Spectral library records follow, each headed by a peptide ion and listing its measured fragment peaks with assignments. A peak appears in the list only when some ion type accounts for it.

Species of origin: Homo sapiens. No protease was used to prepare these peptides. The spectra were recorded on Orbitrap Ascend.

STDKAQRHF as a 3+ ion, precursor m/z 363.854
m=984.51 h=14 (y8-H2O)
m=884.44 h=16 (y7-NH3)
m=786.44 h=11 (y6)
m=658.34 h=100 (y5)
m=587.30 h=30 (y4)
m=501.76 h=41 (y8(2+))
m=462.74 h=9 (b8(2+))
m=459.25 h=12 (y3)
m=451.24 h=49 (y7(2+))
m=393.72 h=45 (y6(2+))
m=334.84 h=9 (y8(3+))
m=303.15 h=9 (y2)
m=166.09 h=20 (y1)
m=161.09 h=10 (a2)
m=120.08 h=67 (immonium F)
m=110.07 h=63 (immonium H)
Confidence in the match: near certain, 99%

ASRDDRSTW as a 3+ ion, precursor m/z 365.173
m=1022.47 h=100 (y8)
m=871.40 h=36 (b8-H2O)
m=788.37 h=17 (b7)
m=445.21 h=14 (b8(2+))
m=430.20 h=32 (b4)
m=351.17 h=22 (b6(2+))
m=205.10 h=14 (y1)
m=159.09 h=61 (immonium W)
Confidence in the match: near certain, 99%